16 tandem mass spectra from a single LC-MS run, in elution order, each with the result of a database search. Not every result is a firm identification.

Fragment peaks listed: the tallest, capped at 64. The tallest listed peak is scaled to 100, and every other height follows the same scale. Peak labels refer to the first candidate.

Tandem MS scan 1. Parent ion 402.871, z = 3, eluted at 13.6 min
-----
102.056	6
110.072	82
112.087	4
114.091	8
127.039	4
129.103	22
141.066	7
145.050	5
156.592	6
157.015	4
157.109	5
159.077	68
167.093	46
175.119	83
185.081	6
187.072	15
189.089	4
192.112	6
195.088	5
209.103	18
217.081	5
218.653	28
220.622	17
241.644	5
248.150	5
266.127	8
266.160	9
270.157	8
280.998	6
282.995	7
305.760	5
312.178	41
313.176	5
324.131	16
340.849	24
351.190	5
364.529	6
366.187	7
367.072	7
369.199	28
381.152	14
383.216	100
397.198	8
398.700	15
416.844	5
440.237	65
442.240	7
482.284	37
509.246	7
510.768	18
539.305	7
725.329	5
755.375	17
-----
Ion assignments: {"175.119": "y1", "312.178": "y2", "156.592": "y2++", "383.216": "y3", "192.112": "y3++", "482.284": "y4", "241.644": "y4++", "755.375": "y6", "442.240": "y7++", "510.768": "y8++", "340.849": "y8+++", "364.529": "y9+++", "187.072": "b2", "324.131": "b3", "725.329": "b6", "157.109": "y1-H2O", "366.187": "y3-NH3", "159.077": "a2", "397.198": "prec-NH3+++", "209.103": "internal AH", "266.160": "internal HK", "110.072": "imm(H)", "112.087": "imm(R-NH3)"}
Putative IDs:
1. DAHKSE(+57.02)VAHR [50%]
2. DAHKSEVAH(+57.02)R [15%]
3. DAHK(+57.02)SEVAHR [5%]

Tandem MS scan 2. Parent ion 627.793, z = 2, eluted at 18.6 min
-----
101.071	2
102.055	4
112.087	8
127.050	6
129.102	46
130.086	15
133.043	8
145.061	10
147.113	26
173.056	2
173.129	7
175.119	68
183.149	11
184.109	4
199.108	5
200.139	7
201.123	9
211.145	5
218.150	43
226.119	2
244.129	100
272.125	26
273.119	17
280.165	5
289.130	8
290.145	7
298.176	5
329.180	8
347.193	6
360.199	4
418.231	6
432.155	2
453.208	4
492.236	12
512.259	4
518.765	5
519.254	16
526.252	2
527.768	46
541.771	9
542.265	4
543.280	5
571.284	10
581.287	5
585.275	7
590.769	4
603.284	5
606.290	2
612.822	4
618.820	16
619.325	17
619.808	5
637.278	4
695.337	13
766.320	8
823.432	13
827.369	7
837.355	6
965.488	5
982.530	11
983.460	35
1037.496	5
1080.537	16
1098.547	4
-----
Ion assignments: {"147.113": "y1", "218.150": "y2", "347.193": "y3", "418.231": "y4", "695.337": "y6", "823.432": "y7", "983.460": "y8", "492.236": "y8++", "541.771": "y9++", "173.056": "b1", "272.125": "b2", "432.155": "b3", "837.355": "b6", "129.102": "y1-H2O", "130.086": "y1-NH3", "200.139": "y2-H2O", "201.123": "y2-NH3", "329.180": "y3-H2O", "145.061": "a1", "244.129": "a2", "102.055": "imm(E)", "133.043": "imm(C(cam))"}
Putative IDs:
1. (+57.02)-DVC(+57.02)KNYAEAK [75%]
2. D(+57.02)VC(+57.02)KNYAEAK [15%]
Source protein: Albumin (ALB, P02768)

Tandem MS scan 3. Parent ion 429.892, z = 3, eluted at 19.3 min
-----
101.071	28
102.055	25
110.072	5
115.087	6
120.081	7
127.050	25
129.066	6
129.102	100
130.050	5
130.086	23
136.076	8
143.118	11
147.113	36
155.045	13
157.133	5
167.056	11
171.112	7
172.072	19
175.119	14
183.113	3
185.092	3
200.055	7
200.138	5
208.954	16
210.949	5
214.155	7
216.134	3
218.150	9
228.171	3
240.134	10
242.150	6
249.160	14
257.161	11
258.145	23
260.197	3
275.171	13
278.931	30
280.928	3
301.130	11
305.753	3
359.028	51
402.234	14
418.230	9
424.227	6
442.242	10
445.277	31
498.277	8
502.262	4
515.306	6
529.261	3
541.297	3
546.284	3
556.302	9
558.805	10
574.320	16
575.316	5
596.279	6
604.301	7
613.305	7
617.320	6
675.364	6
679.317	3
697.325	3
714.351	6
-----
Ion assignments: {"147.113": "y1", "275.171": "y2", "445.277": "y4", "574.320": "y5", "675.364": "y6", "502.262": "y9++", "558.805": "y10++", "172.072": "b2", "498.277": "b5", "613.305": "b6", "714.351": "b7", "129.102": "y1-H2O", "130.086": "y1-NH3", "258.145": "y2-NH3", "155.045": "b2-NH3", "424.227": "b4-NH3", "596.279": "b6-NH3", "697.325": "b7-NH3", "257.161": "a3", "442.242": "internal LRGN(+0.98)", "101.071": "imm(Q)", "102.055": "imm(E)"}
Putative IDs:
1. GNLRGN(+0.98)TEGLQK [95%]
Molecular formula: C52H90N18O20
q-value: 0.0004
Source protein: Apolipoprotein A-IV (APOA4, P06727)

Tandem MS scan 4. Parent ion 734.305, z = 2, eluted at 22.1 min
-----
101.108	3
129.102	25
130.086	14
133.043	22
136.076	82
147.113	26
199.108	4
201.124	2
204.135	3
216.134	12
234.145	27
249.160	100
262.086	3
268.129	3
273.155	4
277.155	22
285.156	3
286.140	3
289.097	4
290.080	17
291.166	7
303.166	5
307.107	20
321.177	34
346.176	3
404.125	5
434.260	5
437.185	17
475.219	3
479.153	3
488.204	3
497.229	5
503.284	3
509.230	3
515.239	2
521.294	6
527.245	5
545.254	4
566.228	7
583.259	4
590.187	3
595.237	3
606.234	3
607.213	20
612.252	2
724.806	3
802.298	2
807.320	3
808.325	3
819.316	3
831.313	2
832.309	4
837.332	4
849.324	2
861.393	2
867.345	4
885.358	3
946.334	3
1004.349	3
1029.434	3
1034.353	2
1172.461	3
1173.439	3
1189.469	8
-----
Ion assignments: {"147.113": "y1", "234.145": "y2", "321.177": "y3", "434.260": "y4", "521.294": "y5", "277.155": "b2", "437.185": "b3", "566.228": "b4", "808.325": "b6", "1034.353": "b8", "129.102": "y1-H2O", "130.086": "y1-NH3", "216.134": "y2-H2O", "303.166": "y3-H2O", "503.284": "y5-H2O", "885.358": "y8-NH3", "1173.439": "y10-H2O", "249.160": "a2", "201.124": "internal SI", "262.086": "internal C(+57.02)E-CO", "290.080": "internal C(+57.02)E", "404.125": "internal C(+57.02)EN", "101.108": "imm(K)", "133.043": "imm(C(cam))", "136.076": "imm(Y)"}
Putative IDs:
1. YIC(+57.02)ENQDSISSK, carrying an aluminium ion in place of three protons (+23.958 Da) at an undetermined site [90%]
Source protein: Albumin (ALB, P02768)

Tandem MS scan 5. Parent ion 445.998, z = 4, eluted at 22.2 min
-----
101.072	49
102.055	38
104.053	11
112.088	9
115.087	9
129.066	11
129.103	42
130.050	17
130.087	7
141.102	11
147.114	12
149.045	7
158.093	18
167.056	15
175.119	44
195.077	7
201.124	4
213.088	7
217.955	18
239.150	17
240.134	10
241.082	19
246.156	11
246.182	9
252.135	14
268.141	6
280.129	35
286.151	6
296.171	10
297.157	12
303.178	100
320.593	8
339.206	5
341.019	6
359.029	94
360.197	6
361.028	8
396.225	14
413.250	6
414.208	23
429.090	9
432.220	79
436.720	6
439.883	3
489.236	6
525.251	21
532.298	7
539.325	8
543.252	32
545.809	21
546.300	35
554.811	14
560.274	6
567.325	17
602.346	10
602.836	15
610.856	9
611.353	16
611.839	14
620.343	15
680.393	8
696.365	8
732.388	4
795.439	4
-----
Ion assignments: {"175.119": "y1", "246.156": "y2", "303.178": "y3", "432.220": "y4", "560.274": "y5", "620.343": "y11++", "413.250": "b3", "554.811": "b9++", "611.353": "b10++", "286.151": "y3-NH3", "414.208": "y4-H2O", "543.252": "y5-NH3", "296.171": "b2-H2O", "297.157": "b2-NH3", "396.225": "b3-NH3", "545.809": "b9-H2O++", "546.300": "b9-NH3++", "602.346": "b10-H2O++", "602.836": "b10-NH3++", "158.093": "a1", "129.066": "internal GA", "567.325": "internal PLRAE", "101.072": "imm(Q)", "102.055": "imm(E)", "112.088": "imm(R-NH3)"}
Putative IDs:
1. (+57.02)-QKVEPLRAELQEGAR [45%]
2. QK(+57.02)VEPLRAELQEGAR [25%]

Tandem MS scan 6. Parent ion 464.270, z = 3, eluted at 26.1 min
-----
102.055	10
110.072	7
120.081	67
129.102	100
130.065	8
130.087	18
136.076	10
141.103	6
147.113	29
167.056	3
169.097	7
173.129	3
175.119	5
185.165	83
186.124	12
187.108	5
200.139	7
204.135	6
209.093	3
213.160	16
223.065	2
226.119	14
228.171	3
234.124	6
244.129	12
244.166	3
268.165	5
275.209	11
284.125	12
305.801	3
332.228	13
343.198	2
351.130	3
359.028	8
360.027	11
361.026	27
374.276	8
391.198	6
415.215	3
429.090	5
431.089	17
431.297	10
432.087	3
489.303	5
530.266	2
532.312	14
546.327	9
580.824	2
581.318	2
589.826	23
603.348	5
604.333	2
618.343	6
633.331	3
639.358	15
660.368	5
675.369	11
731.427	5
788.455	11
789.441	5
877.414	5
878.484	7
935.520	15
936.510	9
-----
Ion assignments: {"147.113": "y1", "332.228": "y2", "431.297": "y3", "546.327": "y4", "675.369": "y5", "788.455": "y6", "935.520": "y7", "532.312": "y8++", "589.826": "y9++", "639.358": "y10++", "213.160": "b2", "603.348": "b5", "129.102": "y1-H2O", "130.087": "y1-NH3", "580.824": "y9-H2O++", "581.318": "y9-NH3++", "185.165": "a2", "244.129": "internal DK", "343.198": "internal VDK", "391.198": "internal DKF", "102.055": "imm(E)", "120.081": "imm(F)"}
Putative IDs:
1. LVDKFLEDVK(+57.02)K [35%]
2. LVDKFLE(+57.02)DVKK [25%]
3. LVDKFLED(+57.02)VKK [10%]

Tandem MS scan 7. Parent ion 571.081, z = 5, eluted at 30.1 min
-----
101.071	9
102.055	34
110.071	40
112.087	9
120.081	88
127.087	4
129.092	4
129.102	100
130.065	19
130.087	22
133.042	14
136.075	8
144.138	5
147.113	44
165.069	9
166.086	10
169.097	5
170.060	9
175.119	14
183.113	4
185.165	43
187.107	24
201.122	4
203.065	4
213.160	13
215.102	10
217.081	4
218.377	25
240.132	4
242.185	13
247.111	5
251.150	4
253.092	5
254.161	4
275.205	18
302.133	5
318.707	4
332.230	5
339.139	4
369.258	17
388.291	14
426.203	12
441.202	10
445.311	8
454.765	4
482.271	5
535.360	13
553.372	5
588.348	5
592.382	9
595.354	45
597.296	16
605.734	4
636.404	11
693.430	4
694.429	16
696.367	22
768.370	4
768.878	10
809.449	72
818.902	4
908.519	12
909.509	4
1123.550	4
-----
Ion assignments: {"147.113": "y1", "275.205": "y2", "388.291": "y3", "535.360": "y4", "636.404": "y5", "318.707": "y5++", "1123.550": "y9", "768.370": "y12++", "818.902": "y13++", "213.160": "b2", "369.258": "b3", "595.354": "b5", "694.429": "b6", "809.449": "b7", "908.519": "b8", "454.765": "b8++", "129.102": "y1-H2O", "130.087": "y1-NH3", "185.165": "a2", "187.107": "internal VD-CO", "215.102": "internal VD", "242.185": "internal LK", "247.111": "internal VM(+15.99)", "254.161": "internal RP", "482.271": "internal VRPE", "102.055": "imm(E)", "110.071": "imm(H)", "112.087": "imm(R-NH3)", "120.081": "imm(F)", "133.042": "imm(C(cam))"}
Putative IDs:
1. LVRPEVDVM(+15.99)C(+57.02)TAFH(+57.02)DNEETFLKK [55%]
2. LVRPEVDVM(+15.99)C(+57.02)TAFHDNEE(+57.02)TFLKK [5%]
3. LVRPEVDVM(+15.99)C(+57.02)TAFHDNE(+57.02)ETFLKK [5%]

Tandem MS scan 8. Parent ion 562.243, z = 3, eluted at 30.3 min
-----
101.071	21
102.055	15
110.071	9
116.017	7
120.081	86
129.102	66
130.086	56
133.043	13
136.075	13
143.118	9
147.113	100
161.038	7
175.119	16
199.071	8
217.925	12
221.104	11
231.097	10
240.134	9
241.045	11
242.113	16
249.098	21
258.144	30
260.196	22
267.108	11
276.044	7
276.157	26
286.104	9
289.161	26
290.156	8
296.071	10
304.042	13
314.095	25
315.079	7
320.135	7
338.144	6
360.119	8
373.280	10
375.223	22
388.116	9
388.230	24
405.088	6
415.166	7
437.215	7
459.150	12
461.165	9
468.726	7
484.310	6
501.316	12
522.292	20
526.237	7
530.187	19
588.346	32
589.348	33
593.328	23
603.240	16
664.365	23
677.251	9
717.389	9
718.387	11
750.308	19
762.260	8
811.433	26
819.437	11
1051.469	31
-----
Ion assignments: {"147.113": "y1", "260.196": "y2", "373.280": "y3", "267.108": "b2", "338.144": "b3", "437.215": "b4", "762.260": "b7", "129.102": "y1-H2O", "130.086": "y1-NH3", "484.310": "y4-NH3", "249.098": "b2-H2O", "320.135": "b3-H2O", "102.055": "a1", "101.071": "imm(Q)", "110.071": "imm(H)", "120.081": "imm(F)", "133.043": "imm(C(cam))"}
Putative IDs:
1. EHAVEGDC(+57.02)DFQLLK and an aluminium ion in place of three protons (+23.958 Da), position not fixed by the fragments [90%]
Source protein: Alpha-2-HS-glycoprotein (AHSG, P02765)

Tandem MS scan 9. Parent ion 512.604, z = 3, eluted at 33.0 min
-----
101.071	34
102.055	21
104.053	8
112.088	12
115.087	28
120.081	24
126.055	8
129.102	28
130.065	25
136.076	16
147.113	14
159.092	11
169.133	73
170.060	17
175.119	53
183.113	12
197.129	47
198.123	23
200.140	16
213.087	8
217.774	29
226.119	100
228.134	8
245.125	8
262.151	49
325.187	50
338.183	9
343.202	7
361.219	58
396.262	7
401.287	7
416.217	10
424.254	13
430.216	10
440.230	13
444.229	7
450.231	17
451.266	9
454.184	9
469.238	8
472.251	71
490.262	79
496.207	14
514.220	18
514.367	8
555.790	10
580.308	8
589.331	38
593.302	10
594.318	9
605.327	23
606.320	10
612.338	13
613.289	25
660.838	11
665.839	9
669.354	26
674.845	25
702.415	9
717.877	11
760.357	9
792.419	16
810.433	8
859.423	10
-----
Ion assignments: {"175.119": "y1", "262.151": "y2", "361.219": "y3", "514.220": "y4", "613.289": "y5", "606.320": "y11++", "197.129": "b2", "325.187": "b3", "424.254": "b4", "612.338": "b6", "810.433": "b8", "245.125": "y2-NH3", "496.207": "y4-H2O", "594.318": "b6-H2O", "792.419": "b8-H2O", "169.133": "a2", "396.262": "a4", "416.217": "internal QVST", "101.071": "imm(Q)", "112.088": "imm(R-NH3)"}
Putative IDs:
1. VPQVSTPTLVEVSR and an aluminium ion in place of three protons (+23.958 Da), position not fixed by the fragments [90%]

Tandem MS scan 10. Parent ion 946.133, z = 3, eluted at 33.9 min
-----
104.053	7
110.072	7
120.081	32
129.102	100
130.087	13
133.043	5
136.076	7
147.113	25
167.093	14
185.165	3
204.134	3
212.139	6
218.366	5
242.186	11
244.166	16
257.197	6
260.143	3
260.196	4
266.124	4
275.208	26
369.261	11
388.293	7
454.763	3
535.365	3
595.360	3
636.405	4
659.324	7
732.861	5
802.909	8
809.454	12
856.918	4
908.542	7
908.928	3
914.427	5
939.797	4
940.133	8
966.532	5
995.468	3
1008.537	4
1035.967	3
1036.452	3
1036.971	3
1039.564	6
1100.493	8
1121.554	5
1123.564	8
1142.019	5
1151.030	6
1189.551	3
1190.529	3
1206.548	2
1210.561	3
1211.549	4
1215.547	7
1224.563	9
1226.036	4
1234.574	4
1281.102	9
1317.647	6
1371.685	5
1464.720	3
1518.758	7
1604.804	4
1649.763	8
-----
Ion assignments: nothing assigned
Putative IDs: no confident match

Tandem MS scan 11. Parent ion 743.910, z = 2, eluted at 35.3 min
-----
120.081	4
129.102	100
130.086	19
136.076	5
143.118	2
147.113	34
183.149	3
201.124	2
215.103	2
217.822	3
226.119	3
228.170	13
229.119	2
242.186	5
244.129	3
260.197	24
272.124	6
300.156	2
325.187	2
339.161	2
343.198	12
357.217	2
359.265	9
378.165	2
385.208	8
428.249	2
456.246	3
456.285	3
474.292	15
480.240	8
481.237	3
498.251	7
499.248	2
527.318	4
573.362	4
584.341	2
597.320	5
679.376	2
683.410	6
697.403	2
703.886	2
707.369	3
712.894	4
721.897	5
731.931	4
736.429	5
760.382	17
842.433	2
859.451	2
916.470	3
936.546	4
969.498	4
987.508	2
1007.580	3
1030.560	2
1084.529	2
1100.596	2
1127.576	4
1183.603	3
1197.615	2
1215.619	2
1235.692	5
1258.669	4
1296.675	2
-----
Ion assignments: {"147.113": "y1", "260.197": "y2", "359.265": "y3", "474.292": "y4", "573.362": "y5", "736.429": "y6", "936.546": "y8", "1007.580": "y9", "228.170": "b2", "480.240": "b4", "129.102": "y1-H2O", "130.086": "y1-NH3", "242.186": "y2-H2O", "456.285": "y4-H2O", "339.161": "a3", "378.165": "internal YVD", "136.076": "imm(Y)"}
Putative IDs:
1. VKDLATVYVDVLK and an aluminium ion in place of three protons (+23.958 Da), position not fixed by the fragments [90%]
Source protein: Apolipoprotein A-I (APOA1, P02647)

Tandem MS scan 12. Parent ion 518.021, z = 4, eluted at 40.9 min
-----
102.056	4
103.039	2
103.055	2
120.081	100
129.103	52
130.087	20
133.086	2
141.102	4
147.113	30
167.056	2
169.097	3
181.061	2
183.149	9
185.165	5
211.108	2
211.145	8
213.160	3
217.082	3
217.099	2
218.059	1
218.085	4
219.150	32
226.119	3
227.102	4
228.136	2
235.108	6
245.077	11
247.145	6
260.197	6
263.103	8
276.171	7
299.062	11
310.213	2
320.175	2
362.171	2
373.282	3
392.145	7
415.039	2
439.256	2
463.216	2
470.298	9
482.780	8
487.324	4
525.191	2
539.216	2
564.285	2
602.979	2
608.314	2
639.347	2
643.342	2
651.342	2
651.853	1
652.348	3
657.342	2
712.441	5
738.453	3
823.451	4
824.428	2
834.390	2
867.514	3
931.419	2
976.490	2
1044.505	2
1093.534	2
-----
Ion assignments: {"147.113": "y1", "260.197": "y2", "373.282": "y3", "487.324": "y4", "712.441": "y6", "652.348": "y11++", "608.314": "y15+++", "657.342": "y16+++", "247.145": "b2", "362.171": "b3", "129.103": "y1-H2O", "130.087": "y1-NH3", "470.298": "y4-NH3", "643.342": "y11-H2O++", "976.490": "y16-H2O++", "219.150": "a2", "183.149": "internal PL-CO", "185.165": "internal LV-CO", "211.145": "internal PL", "213.160": "internal LV", "217.082": "internal DE-CO", "226.119": "internal PQ", "227.102": "internal EP", "228.136": "internal NL", "235.108": "internal FD-CO", "245.077": "internal DE", "263.103": "internal FD", "276.171": "internal FK", "310.213": "internal PLV", "392.145": "internal FDE", "463.216": "internal PLVE(+23.96)", "539.216": "internal FDEF", "102.056": "imm(E)", "120.081": "imm(F)"}
Putative IDs:
1. VFDEFKPLVEEPQNLIK plus an aluminium ion in place of three protons (+23.958 Da), site not determined [90%]
Source protein: Albumin (ALB, P02768)

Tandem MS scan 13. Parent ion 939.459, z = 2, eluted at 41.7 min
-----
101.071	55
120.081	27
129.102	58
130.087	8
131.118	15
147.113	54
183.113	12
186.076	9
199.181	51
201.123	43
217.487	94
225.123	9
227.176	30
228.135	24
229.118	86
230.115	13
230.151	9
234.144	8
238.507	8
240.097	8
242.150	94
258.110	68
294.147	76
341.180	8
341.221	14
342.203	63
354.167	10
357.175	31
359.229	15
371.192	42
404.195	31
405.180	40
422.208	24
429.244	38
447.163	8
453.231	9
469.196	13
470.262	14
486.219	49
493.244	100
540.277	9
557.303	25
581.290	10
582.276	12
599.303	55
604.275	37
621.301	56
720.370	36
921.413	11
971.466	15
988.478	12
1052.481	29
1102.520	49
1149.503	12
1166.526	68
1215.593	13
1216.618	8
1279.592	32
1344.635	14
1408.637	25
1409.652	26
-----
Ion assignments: {"147.113": "y1", "294.147": "y2", "422.208": "y3", "493.244": "y4", "621.301": "y5", "720.370": "y6", "1052.481": "y8", "1166.526": "y9", "1408.637": "y11", "229.118": "b2", "342.203": "b3", "470.262": "b4", "599.303": "b5", "129.102": "y1-H2O", "130.087": "y1-NH3", "230.151": "y2-CH4SO", "404.195": "y3-H2O", "405.180": "y3-NH3", "429.244": "y4-CH4SO", "557.303": "y5-CH4SO", "604.275": "y5-NH3", "921.413": "y7-NH3", "988.478": "y8-CH4SO", "1102.520": "y9-CH4SO", "1149.503": "y9-NH3", "453.231": "b4-NH3", "581.290": "b5-H2O", "582.276": "b5-NH3", "201.123": "a2", "228.135": "internal IN", "230.115": "internal QE-CO", "240.097": "internal QE-H2O", "242.150": "internal LQ", "258.110": "internal QE", "357.175": "internal DLQ", "371.192": "internal LQE", "447.163": "internal NNW(+31.99)", "486.219": "internal DLQE", "101.071": "imm(Q)", "1409.652": "y11 M+1"}
Putative IDs:
1. LDLQEINNW(+31.99)VQAQM(+15.99)K [90%]
Molecular formula: C80H128N22O28S
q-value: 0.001
Source protein: Pigment epithelium-derived factor (SERPINF1, P36955)

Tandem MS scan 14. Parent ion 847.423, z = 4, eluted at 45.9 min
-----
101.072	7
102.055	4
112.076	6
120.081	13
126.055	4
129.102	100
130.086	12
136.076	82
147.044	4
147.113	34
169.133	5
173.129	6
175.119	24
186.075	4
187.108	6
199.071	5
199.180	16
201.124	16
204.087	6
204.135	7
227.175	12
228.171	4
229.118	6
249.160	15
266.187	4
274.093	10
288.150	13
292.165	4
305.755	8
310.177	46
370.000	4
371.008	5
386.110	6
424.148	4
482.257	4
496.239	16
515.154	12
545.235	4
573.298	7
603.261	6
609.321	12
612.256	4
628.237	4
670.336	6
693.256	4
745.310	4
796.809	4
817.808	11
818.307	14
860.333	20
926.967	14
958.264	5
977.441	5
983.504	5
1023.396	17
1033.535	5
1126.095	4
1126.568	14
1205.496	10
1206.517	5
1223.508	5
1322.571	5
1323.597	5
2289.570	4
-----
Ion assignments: {"175.119": "y1", "573.298": "y5", "926.967": "y15++", "983.504": "y16++", "1126.095": "y19++", "288.150": "b2", "545.235": "b4", "745.310": "b6", "860.333": "b7", "1023.396": "b8", "1223.508": "b10", "612.256": "b10++", "1322.571": "b11", "1205.496": "b10-H2O", "603.261": "b10-H2O++", "101.072": "imm(Q)", "102.055": "imm(E)", "136.076": "imm(Y)"}
Putative IDs:
1. RMPC(+57.02)AEDYLSVVLNQLC(+57.02)VLH(+57.02)EKTPVSDR [20%]
2. RMPC(+57.02)AEDYLSVVLNQLC(+57.02)VLHEK(+57.02)TPVSDR [10%]
3. RMPC(+57.02)AEDYLSVVLNQLC(+57.02)VLHE(+57.02)KTPVSDR [10%]

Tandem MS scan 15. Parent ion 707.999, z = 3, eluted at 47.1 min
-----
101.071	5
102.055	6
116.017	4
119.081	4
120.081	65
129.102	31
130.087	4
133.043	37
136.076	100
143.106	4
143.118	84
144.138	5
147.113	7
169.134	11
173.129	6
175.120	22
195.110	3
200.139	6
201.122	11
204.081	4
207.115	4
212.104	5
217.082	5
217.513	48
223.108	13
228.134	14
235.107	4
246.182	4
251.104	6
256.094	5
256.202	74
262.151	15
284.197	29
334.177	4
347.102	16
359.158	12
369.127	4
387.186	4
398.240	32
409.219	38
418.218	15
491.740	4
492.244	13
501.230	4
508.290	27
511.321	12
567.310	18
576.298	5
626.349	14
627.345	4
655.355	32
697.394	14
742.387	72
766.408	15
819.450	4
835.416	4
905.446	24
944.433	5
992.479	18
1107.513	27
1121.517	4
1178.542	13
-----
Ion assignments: {"175.120": "y1", "262.151": "y2", "409.219": "y3", "508.290": "y4", "655.355": "y5", "742.387": "y6", "905.446": "y7", "992.479": "y8", "1107.513": "y9", "1178.542": "y10", "284.197": "b2", "398.240": "b3", "511.321": "b4", "626.349": "b5", "944.433": "b8", "766.408": "b7-H2O", "143.118": "a1", "256.202": "a2", "200.139": "internal LN-CO", "207.115": "internal SF-CO", "223.108": "internal SY-CO", "228.134": "internal LN", "235.107": "internal SF", "251.104": "internal SY", "334.177": "internal SFV", "347.102": "internal C(+57.02)AD", "387.186": "internal LDGT", "120.081": "imm(F)", "133.043": "imm(C(cam))", "136.076": "imm(Y)"}
Putative IDs:
1. (+57.02)-LLNLDGTC(+57.02)ADSYSFVFSR [70%]

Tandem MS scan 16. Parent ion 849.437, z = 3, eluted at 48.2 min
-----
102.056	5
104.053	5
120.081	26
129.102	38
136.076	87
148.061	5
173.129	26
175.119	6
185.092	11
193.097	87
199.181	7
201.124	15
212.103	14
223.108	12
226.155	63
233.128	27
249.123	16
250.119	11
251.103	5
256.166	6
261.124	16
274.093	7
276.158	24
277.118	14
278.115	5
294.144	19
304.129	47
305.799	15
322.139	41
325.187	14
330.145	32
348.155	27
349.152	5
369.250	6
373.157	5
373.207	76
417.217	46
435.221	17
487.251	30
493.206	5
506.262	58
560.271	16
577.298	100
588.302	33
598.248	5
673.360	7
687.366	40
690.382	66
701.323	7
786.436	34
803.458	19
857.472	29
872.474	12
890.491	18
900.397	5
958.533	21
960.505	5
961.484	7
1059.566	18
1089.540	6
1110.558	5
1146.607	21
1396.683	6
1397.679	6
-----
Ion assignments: {"148.061": "y1", "276.158": "y2", "373.207": "y3", "487.251": "y4", "588.302": "y5", "687.366": "y6", "786.436": "y7", "857.472": "y8", "958.533": "y9", "1059.566": "y10", "1146.607": "y11", "1396.683": "y13", "322.139": "b2", "435.221": "b3", "506.262": "b4", "577.298": "b5", "690.382": "b6", "803.458": "b7", "890.491": "b8", "304.129": "b2-H2O", "417.217": "b3-H2O", "872.474": "b8-H2O", "193.097": "a1", "294.144": "a2", "173.129": "internal LS-CO", "185.092": "internal SP", "201.124": "internal LS", "212.103": "internal NP", "223.108": "internal YS-CO", "226.155": "internal PK", "233.128": "internal PY-CO", "251.103": "internal YS", "256.166": "internal IAA", "261.124": "internal PY", "330.145": "internal SPY-H2O", "348.155": "internal SPY", "369.250": "internal IAAL", "598.248": "internal PYSYS", "102.056": "imm(E)", "136.076": "imm(Y)", "1397.679": "y13 M+1"}
Putative IDs:
1. (+57.02)-YTIAALLSPYSYSTTAVVTNPKE [75%]

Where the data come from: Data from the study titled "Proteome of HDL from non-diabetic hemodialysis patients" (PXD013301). The analysed material came from Homo sapiens. The study characterises the protein composition of HDL particles isolated from plasma of non-diabetic hemodialysis patients and compares it with HDL from healthy potential kidney donors. Label-free quantification identifies HDL proteins that are more or less abundant in hemodialysis patients. Sample details: material: HDL from plasma; clinical group: hemodialysis, non-diabetic. The protein sample was treated with trypsin for digestion. For these measurements the instrument was Q Exactive.